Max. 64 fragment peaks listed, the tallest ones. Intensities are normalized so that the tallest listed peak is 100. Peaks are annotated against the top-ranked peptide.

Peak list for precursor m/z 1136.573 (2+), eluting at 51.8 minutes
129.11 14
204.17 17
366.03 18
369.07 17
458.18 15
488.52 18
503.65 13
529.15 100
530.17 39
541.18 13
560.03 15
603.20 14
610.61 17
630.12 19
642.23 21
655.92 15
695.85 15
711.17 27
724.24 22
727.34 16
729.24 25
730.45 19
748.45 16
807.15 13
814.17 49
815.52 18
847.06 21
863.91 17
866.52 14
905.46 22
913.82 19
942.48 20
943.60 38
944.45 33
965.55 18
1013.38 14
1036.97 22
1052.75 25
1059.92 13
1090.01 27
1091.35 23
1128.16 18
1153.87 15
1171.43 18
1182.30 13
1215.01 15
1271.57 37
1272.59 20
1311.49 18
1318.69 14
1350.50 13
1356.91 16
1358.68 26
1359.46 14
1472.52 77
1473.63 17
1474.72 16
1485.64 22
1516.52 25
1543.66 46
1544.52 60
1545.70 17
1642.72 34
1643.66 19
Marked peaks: 529.15 -> y4 | 642.23 -> y5 +L | 814.17 -> y7 +TA | 1271.57 -> y11 | 1358.68 -> y12 +S | 1472.52 -> y13 +N | 1543.66 -> y14 +A | 1642.72 -> y15 +V | 943.60 -> y18^2 +TAA | 630.12 -> b7 | 729.24 -> b8 +V | 369.07 -> b4-H2O | 541.18 -> b6-H2O | 711.17 -> b8-H2O | 1311.49 -> b14-H2O | 530.17 -> y4+i | 1272.59 -> y11+i | 1473.63 -> y13+i | 1643.66 -> y15+i
Proposed peptide: TPTSTAAVANSTQVETALPQER [probable]
Elemental formula: C94H158N28O37; Calculated mass: 2271.1343 Da; Share of listed intensity explained: 43%; Bond coverage: 9 of 21; Precursor neutral mass: 2271.131 Da; Order not fixed by the main ion series: T1-S4, T5-A7, T12-E15, T16-A17, P19-R22

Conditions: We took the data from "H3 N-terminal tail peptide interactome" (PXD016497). The sample under study is from Xenopus laevis. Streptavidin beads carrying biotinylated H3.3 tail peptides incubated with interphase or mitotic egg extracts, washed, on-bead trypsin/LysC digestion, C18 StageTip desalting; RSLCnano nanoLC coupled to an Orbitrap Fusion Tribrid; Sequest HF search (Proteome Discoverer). The sample: material: egg extract; extract: biotinylated H3.3 N-terminal tail peptide pull-down, streptavidin beads. Digested with trypsin. For these spectra the fragmentation method was HCD. Fragment masses are of low resolution, good to about 0.5 m/z.